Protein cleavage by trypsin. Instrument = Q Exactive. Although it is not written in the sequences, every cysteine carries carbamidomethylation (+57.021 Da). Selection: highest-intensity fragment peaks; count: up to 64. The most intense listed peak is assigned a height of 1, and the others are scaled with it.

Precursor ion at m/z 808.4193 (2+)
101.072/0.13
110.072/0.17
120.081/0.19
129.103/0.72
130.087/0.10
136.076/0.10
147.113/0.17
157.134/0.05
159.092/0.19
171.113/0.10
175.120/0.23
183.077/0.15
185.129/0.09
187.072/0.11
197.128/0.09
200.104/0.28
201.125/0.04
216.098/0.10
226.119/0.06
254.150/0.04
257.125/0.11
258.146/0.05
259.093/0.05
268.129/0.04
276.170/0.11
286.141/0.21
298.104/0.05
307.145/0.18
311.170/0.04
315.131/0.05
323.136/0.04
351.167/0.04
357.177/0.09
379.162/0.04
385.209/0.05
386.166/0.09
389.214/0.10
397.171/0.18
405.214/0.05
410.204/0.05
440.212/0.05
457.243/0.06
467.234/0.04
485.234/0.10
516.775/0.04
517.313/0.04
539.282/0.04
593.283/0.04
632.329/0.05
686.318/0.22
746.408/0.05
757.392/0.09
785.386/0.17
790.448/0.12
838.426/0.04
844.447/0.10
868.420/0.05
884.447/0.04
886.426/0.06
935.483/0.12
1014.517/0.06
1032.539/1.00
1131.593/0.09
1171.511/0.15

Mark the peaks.
y1+ at 147.113; y7+ at 838.426; y8+ at 935.483; y9+ at 1032.539; y9++ at 516.775; y10+ at 1131.593; b2+ at 200.104; b3+ at 257.125; b4+ at 386.166; b5+ at 485.234; y1-H2O+ at 129.103; y1-NH3+ at 130.087; y9-H2O+ at 1014.517; b2-NH3+ at 183.077; b5-H2O+ at 467.234; a5+ at 457.243; int(GEV-H2O) at 268.129; int(GEV) at 286.141; int(QGE) at 315.131; int(GEVV) at 385.209; int(PPSQ) at 410.204; int(PPSQFE) at 686.318; imm. Q at 101.072; imm. F at 120.081

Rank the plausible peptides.
  AQGEVVPPSQFEVTK, firm, 99%

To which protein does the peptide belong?
Large ribosomal subunit protein uL23m (mrp20, Q7SA60), residues 146 to 160.

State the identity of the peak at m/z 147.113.
Assignment for m/z 147.113: y1+, i.e. the last residue (K), charge 1+.